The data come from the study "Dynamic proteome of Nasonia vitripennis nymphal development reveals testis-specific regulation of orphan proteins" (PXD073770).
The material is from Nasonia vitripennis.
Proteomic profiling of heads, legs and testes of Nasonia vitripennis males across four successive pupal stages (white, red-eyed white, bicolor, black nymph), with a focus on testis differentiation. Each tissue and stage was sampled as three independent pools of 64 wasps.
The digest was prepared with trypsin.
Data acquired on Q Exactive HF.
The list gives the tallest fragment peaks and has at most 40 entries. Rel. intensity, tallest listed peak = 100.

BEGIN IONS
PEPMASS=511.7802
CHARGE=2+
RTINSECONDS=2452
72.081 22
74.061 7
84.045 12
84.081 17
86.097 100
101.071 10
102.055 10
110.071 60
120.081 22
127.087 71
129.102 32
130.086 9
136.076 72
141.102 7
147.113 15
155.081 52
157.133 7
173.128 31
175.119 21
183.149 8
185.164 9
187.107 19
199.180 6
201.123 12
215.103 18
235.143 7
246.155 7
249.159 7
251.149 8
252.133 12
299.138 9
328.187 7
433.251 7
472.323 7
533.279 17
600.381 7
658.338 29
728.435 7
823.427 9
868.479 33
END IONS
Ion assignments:
147.113: y(1)+
658.338: y(6)+
868.479: y(8)+
155.081: b(2)+
252.133: b(3)+
129.102: y(1)-H2O+
130.086: y(1)-NH3+
127.087: a(2)+
84.045: imm E-H2O
84.081: imm K-NH3
86.097: imm L/I
102.055: imm E
Suggested sequence: GPPLPIDGEK (prob. 90%)
PTMs: none; Chemical formula: C46H75N11O15; Monoisotopic mass: 1021.5444 Da; Species: Nasonia vitripennis; Observed mass: 1021.546 Da; Residues the ladder does not order: G1-P2, P5-E9